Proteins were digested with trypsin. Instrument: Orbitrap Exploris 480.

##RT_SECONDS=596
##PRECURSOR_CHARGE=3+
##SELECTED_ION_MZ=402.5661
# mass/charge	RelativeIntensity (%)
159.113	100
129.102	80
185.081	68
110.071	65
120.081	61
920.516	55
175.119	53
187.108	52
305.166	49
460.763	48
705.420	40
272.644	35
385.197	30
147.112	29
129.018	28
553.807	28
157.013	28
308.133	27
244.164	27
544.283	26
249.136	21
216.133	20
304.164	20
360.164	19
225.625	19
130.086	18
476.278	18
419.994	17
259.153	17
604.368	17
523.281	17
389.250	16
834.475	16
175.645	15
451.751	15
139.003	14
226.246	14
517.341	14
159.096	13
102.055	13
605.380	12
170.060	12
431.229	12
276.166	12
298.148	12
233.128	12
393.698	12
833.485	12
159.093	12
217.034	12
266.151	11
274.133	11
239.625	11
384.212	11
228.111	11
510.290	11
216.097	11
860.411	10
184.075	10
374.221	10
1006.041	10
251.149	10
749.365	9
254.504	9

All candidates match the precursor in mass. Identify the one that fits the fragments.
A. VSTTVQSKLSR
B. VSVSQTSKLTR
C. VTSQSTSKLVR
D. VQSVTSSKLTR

Candidate B, VSVSQTSKLTR.

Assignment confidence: 99%
Assignments:
175.119: y1
276.166: y2
389.250: y3
517.341: y4
604.368: y5
705.420: y6
833.485: y7
920.516: y8
460.763: y8^2
510.290: y9^2
553.807: y10^2
187.108: b2
451.751: y8-H2O^2
159.113: a2